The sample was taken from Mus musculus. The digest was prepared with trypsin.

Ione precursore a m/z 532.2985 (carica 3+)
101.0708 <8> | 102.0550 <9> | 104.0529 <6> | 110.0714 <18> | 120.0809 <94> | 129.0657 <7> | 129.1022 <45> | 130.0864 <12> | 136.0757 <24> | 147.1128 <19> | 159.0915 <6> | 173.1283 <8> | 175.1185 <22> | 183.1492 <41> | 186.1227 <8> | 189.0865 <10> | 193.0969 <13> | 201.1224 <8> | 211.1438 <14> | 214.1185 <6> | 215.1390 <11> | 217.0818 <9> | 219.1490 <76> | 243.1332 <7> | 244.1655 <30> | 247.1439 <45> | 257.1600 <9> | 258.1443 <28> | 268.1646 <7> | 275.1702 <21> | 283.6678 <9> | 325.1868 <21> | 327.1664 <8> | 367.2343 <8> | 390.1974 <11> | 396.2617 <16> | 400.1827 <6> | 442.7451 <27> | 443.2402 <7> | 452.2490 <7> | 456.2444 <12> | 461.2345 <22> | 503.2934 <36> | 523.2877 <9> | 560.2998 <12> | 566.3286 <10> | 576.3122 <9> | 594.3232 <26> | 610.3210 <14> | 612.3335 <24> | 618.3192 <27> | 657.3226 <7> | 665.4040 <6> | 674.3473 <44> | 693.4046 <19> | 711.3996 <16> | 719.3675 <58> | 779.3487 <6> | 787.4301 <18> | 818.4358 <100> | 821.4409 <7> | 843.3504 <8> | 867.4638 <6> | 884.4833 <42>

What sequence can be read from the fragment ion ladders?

Precursor m/z 532.2985 at 3+ works out to 1593.874 Da neutral mass.

From a start of water plus a proton (19.018), the y ions read from the C-terminal end:
y1 147.1128: +128.0950 = K
y2 275.1702: +128.0574 = Q
y3 390.1974: +115.0272 = D
y4 461.2345: +71.0371 = A
y5 560.2998: +99.0653 = V
y6 674.3473: +114.0475 = N
y7 787.4301: +113.0828 = L/I
y8 884.4833: +97.0532 = P
Last y -> MH+ (whole peptide): 710.40 = a gap, left open

b series, N-terminal end first, starting from the mass of a proton (1.007):
b2 217.0818: +216.0745 = maybe D + T, or E + S; order not shown
b 612.3335: +395.2517 = a gap, left open
b 711.3996: +99.0661 = V

Sequence with mass gaps: <216.0745><395.2517>VPLNVADQK. L stands for leucine or isoleucine, which have the same mass.

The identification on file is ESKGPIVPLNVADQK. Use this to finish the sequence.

- ES: calculated 216.075, observed 216.0745
- KGPI: calculated 395.253, observed 395.2517
The peptide's calculated mass is 1593.873 Da.

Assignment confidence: confident, 99%
Matched peaks: 147.1128 is y1 | 275.1702 is y2 | 390.1974 is y3 | 461.2345 is y4 | 560.2998 is y5 | 674.3473 is y6 | 787.4301 is y7 | 884.4833 is y8 | 442.7451 is y8^2 | 217.0818 is b2 | 612.3335 is b6 | 711.3996 is b7 | 129.1022 is y1-H2O | 130.0864 is y1-NH3 | 257.1600 is y2-H2O | 258.1443 is y2-NH3 | 657.3226 is y6-NH3 | 867.4638 is y8-NH3 | 327.1664 is b3-H2O | 594.3232 is b6-H2O | 102.0550 is a1 | 189.0865 is a2 | 268.1646 is int. GPI | 325.1868 is int. PLN | 367.2343 is int. GPIV | 396.2617 is int. KGPI | 400.1827 is int. NVAD | 610.3210 is int. PLNVAD | 101.0708 is Q immonium